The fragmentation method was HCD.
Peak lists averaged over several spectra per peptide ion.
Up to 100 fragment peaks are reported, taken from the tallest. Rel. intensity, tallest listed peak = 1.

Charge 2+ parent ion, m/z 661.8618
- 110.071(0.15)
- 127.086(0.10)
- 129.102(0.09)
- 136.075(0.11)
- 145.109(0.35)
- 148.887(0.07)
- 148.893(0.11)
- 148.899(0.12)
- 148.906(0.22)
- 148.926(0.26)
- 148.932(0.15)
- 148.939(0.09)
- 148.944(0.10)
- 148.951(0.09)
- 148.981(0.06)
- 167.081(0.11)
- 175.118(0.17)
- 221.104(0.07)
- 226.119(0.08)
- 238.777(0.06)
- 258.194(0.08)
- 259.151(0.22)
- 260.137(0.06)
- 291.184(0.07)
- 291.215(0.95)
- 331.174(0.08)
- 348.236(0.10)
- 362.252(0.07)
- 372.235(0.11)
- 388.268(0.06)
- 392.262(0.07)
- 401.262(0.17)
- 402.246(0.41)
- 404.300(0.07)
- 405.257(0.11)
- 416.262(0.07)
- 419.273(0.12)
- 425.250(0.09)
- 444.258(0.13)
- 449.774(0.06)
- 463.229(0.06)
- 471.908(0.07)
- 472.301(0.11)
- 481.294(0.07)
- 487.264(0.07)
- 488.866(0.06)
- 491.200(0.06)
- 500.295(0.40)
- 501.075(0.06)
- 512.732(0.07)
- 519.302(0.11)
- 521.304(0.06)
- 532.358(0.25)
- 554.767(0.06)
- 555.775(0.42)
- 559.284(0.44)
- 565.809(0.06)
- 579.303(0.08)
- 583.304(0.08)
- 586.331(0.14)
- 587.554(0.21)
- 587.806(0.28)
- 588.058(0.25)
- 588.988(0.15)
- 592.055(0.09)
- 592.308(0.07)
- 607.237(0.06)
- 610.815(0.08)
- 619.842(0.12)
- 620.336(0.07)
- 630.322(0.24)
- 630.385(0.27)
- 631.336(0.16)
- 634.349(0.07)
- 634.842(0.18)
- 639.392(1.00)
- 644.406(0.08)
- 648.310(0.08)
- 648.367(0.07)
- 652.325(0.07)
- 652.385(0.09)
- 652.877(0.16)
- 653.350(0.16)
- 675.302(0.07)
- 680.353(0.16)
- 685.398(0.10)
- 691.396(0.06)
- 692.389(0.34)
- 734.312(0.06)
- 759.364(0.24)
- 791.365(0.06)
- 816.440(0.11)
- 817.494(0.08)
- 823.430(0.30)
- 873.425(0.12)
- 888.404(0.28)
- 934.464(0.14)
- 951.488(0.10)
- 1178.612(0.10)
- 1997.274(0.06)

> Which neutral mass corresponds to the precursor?
It comes to 1321.709 Da, via (m/z − 1.00728) × 2.

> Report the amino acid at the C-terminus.
Residue: lysine (K).

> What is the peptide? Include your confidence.
[+144.1021]-NIQMC[+57.0215]IQK[+144.1021]
Confidence in the match: near certain, 99%

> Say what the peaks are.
{"291.215": "y1", "419.273": "y2", "532.358": "y3", "692.389": "y4", "823.430": "y5", "951.488": "y6", "259.151": "b1", "372.235": "b2", "500.295": "b3", "631.336": "b4", "791.365": "b5", "401.262": "y2-H2O", "402.246": "y2-NH3", "934.464": "y6-NH3", "472.301": "a3", "653.350": "p-NH3 2+", "145.109": "cleaved tag"}

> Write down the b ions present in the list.
b1, b2, b3, b4 and b5.

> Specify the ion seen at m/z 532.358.
The annotation at m/z 532.358 is y3, which stands for the last 3 residues (IQK), charge 1+.

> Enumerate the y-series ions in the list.
y1, y2, y3, y4, y5 and y6.